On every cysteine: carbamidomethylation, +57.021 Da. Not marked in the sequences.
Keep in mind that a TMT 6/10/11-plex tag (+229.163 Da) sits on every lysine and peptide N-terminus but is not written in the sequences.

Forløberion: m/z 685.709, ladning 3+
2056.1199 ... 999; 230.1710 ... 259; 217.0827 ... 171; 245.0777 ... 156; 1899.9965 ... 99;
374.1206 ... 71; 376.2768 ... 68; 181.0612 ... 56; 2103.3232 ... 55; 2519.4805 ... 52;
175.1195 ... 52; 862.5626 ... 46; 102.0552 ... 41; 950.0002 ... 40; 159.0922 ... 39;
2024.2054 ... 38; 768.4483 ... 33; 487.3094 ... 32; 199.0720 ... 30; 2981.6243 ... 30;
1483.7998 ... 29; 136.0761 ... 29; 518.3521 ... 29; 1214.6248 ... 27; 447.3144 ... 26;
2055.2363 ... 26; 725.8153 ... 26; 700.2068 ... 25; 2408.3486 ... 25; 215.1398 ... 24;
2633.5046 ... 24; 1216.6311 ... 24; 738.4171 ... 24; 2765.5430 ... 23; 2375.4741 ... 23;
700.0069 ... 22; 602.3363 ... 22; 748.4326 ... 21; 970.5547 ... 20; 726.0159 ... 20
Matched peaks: 376.2768 -> y1; 447.3144 -> y2; 518.3521 -> y3; 768.4483 -> y5; 1483.7998 -> y10; 970.5547 -> b6; 102.0552 -> imm E; 136.0761 -> imm Y; 159.0922 -> imm W; 230.1710 -> cleaved tag
Putative peptide: LNDRIEMWSYAAK (probable)
Calculated mass: 2054.1025 Da; Matched intensity: 20%; Bonds covered: 6 of 12; Taxon: Homo sapiens

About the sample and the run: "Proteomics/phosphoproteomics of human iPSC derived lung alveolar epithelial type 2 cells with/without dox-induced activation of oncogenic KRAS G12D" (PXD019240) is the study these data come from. The analysed material came from Homo sapiens. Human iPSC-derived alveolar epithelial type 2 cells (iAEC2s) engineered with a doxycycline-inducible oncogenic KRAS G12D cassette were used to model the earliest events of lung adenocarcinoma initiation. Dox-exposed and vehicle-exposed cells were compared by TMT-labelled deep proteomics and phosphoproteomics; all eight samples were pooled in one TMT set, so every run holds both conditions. The sample: strain: iPSC line with NKX2-1 GFP and SFTPC tdTomato reporters; material: iPSC-derived alveolar epithelial type 2 cells; genotype: doxycycline-inducible KRAS G12D in AAVS1; extract: whole proteome; tmt mix: doxycycline vs vehicle. The proteins had been digested by trypsin. Instrument used: Q Exactive HF-X. Fragment m/z values are singly charged equivalents where a charge could be assigned, and as recorded otherwise.